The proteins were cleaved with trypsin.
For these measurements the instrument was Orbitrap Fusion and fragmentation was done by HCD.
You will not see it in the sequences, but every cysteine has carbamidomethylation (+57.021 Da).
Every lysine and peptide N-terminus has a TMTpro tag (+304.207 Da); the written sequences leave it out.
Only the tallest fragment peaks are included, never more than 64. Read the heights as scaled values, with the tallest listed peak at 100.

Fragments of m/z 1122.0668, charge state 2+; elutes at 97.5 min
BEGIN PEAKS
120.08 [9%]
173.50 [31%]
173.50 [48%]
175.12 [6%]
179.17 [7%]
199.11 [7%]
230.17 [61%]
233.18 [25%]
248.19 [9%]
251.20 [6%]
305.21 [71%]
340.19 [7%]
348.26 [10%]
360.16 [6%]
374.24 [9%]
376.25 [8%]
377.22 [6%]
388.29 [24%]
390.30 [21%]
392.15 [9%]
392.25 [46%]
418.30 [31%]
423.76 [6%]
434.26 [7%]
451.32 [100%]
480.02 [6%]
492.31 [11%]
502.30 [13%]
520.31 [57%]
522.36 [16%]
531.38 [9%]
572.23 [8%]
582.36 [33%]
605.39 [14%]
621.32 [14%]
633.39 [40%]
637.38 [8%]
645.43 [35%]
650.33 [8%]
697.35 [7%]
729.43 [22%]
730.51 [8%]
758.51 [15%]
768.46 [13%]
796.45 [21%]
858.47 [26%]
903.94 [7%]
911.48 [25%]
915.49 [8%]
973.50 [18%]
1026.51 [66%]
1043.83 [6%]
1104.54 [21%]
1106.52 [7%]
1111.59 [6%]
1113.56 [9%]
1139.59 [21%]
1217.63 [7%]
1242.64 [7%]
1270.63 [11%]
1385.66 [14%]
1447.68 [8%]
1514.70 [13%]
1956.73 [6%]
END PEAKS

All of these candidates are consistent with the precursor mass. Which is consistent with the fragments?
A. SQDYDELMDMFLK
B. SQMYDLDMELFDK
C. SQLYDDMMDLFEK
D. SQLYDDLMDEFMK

D, peptide SQLYDDLMDEFMK. Compare the matched b and y ions: 3 for A, 3 for B, 9 for C and 18 for D.

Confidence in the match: near certain
Interpreted peaks:
ion	m/z
F immonium	120.08
tag ion	305.21
int(DLM)	360.16
int(DEF)	392.15
b(1)	392.25
y(1)	451.32
a(2)	492.31
b(2)-H2O	502.30
b(2)	520.31
y(2)	582.36
a(3)	605.39
b(3)	633.39
y(3)	729.43
a(4)	768.46
b(4)	796.45
y(4)	858.47
b(5)	911.48
y(5)	973.50
b(6)	1026.51
y(6)	1104.54
a(7)	1111.59
parent-NH3 2+	1113.56
b(7)	1139.59
y(7)	1217.63
a(8)	1242.64
b(8)	1270.63
b(9)	1385.66
y(9)	1447.68
b(10)	1514.70